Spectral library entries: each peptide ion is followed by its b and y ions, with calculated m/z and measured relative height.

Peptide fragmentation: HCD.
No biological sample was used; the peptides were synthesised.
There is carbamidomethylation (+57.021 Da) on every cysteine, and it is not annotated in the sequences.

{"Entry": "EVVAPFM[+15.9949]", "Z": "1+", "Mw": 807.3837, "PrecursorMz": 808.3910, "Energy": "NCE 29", "mz": [166.053, 229.118, 313.122, 328.187, 399.224, 410.174, 481.212, 496.277, 580.280], "i": [0.03, 0.02, 0.05, 0.05, 0.03, 1.00, 0.27, 0.01, 0.03], "ion": ["y1", "b2", "y2", "b3", "b4", "y3", "y4", "b5", "y5"]}

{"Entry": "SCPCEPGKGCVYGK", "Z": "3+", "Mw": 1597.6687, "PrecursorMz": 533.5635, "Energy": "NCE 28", "mz": [204.134, 248.070, 367.198, 483.247, 627.784, 676.310, 683.318, 965.487, 1094.530], "i": [0.02, 0.16, 0.02, 0.03, 0.05, 1.00, 0.02, 0.08, 0.03], "ion": ["y2", "b2", "y3", "y9 2+", "y11 2+", "y12 2+", "y6", "y9", "y10"]}

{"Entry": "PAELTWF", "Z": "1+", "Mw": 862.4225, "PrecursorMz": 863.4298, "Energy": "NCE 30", "mz": [169.097, 298.140, 352.166, 411.224, 453.213, 512.271, 698.351], "i": [0.31, 1.00, 0.10, 0.44, 0.05, 0.26, 0.06], "ion": ["b2", "b3", "y2", "b4", "y3", "b5", "b6"]}

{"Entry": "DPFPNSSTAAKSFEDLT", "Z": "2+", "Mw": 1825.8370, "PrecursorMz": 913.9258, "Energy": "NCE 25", "mz": [120.066, 213.087, 233.150, 348.177, 360.155, 457.208, 477.219, 571.251, 602.286, 624.288, 658.283, 675.820, 711.320, 734.352, 740.341, 745.315, 797.855, 807.886, 839.415, 846.363, 854.397, 856.412, 910.452, 917.400, 981.489, 988.437, 1082.536, 1116.532, 1169.568, 1203.564, 1256.600, 1350.632, 1370.643, 1467.696, 1479.675, 1594.702, 1614.765], "i": [0.02, 0.44, 0.09, 0.03, 0.64, 0.06, 0.05, 0.06, 0.01, 0.03, 0.07, 0.01, 0.04, 1.00, 0.15, 0.05, 0.43, 0.50, 0.11, 0.05, 0.53, 0.07, 0.09, 0.07, 0.06, 0.14, 0.06, 0.05, 0.08, 0.02, 0.07, 0.04, 0.06, 0.52, 0.04, 0.03, 0.04], "ion": ["y1", "b2", "y2", "y3", "b3", "b4", "y4", "b5", "b12 2+", "y5", "b6", "b13 2+", "y6", "y14 2+", "b14 2+", "b7", "b15 2+", "y15 2+", "y7", "b8", "b16 2+", "y16 2+", "y8", "b9", "y9", "b10", "y10", "b11", "y11", "b12", "y12", "b13", "y13", "y14", "b14", "b15", "y15"]}

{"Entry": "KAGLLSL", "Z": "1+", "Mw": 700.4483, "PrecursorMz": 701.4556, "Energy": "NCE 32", "mz": [132.102, 200.139, 219.134, 257.161, 332.218, 370.245, 483.329, 502.324, 570.361, 573.361], "i": [0.02, 0.07, 0.14, 0.12, 0.12, 0.71, 1.00, 0.04, 0.39, 0.04], "ion": ["y1", "b2", "y2", "b3", "y3", "b4", "b5", "y5", "b6", "y6"]}